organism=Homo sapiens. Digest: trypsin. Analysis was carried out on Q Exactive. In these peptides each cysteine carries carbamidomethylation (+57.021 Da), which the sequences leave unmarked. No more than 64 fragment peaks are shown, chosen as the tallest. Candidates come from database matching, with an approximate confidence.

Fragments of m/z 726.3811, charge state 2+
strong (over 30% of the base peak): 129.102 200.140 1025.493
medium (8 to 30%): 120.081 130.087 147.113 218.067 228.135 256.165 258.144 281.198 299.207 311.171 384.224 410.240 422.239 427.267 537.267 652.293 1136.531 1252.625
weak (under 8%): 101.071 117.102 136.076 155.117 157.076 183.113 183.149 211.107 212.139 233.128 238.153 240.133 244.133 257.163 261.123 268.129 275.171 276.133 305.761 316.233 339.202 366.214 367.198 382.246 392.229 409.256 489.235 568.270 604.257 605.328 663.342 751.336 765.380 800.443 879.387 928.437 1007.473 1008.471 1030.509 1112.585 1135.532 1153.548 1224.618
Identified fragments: 147.113 y1 +K; 275.171 y2 +Q; 422.239 y3 +F; 537.267 y4 +D; 652.293 y5 +D; 765.380 y6 +L; 928.437 y7 +Y; 1025.493 y8 +P; 1153.548 y9 +Q; 1252.625 y10 +V; 200.140 b2 +AK; 299.207 b3 +V; 427.267 b4 +Q; 1030.509 b9; 129.102 y1-H2O; 130.087 y1-NH3; 257.163 y2-H2O; 258.144 y2-NH3; 1007.473 y8-H2O; 1008.471 y8-NH3; 1135.532 y9-H2O; 1136.531 y9-NH3; 568.270 y9-H2O(2+); 183.113 b2-NH3; 281.198 b3-H2O; 409.256 b4-H2O; 410.240 b4-NH3; 228.135 internal-VQ; 233.128 internal-PY-CO; 261.123 internal-PY; 276.133 internal-FQ; 489.235 internal-PYLD; 604.257 internal-PYLDD; 101.071 Imm-Q; 120.081 Imm-F; 136.076 Imm-Y
Peptide: AKVQPYLDDFQK
Conf.: 0.99
Modified residues: none
Calculated mass: 1450.7456 Da
Precursor error: +1.4 ppm
Explained intensity: 76%
Bonds covered: 10 of 11
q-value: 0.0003
Protein: Apolipoprotein A-I (APOA1, P02647)
Organism: Homo sapiens